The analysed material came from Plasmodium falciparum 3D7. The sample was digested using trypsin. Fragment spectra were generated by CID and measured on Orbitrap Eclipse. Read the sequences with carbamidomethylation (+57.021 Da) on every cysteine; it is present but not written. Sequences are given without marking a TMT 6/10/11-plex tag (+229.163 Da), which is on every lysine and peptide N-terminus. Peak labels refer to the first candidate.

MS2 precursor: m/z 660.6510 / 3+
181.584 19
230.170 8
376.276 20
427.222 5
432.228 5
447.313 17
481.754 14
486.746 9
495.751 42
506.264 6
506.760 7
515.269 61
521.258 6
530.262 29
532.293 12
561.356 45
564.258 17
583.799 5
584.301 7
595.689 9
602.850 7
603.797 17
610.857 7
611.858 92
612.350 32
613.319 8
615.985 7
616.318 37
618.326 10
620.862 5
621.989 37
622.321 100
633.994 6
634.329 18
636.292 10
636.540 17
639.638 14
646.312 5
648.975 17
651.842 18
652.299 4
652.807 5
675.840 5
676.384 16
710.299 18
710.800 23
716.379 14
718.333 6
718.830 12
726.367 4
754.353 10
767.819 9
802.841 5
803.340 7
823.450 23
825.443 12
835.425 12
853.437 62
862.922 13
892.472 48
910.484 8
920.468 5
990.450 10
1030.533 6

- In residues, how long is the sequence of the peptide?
  13 residues in total.

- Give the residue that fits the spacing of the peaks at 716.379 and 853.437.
  Gap: 137.058 | Match: histidine (H) | Residue mass: 137.059

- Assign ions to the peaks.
  376.276: y1; 447.313: y2; 561.356: y3; 676.384: y4; 823.450: y5; 990.450: y6; 564.258: y7(2+); 532.293: b3; 716.379: b5; 853.437: b6; 427.222: b6(2+); 495.751: b7(2+); 710.299: b10(2+); 802.841: b12(2+); 892.472: y6-H3PO4; 583.799: y8-H3PO4(2+); 675.840: y10-H3PO4(2+); 726.367: y11-H3PO4(2+); 515.269: b3-NH3; 835.425: b6-H2O; 486.746: b7-H2O(2+); 530.262: b8-H3PO4(2+); 603.797: b9-H3PO4(2+); 718.333: b11-H3PO4(2+); 825.443: a6; 230.170: tag ion; 584.301: y8-H3PO4(2+) 13C; 710.800: b10(2+) 13C; 803.340: b12(2+) 13C

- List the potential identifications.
  SNTPSHHS(ph)FDNAK
Estimated probability: 0.99
Alternative assignments: none in contention

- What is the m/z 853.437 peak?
  m/z 853.437 corresponds to b6, i.e. the first 6 residues (SNTPSH), charge 1+.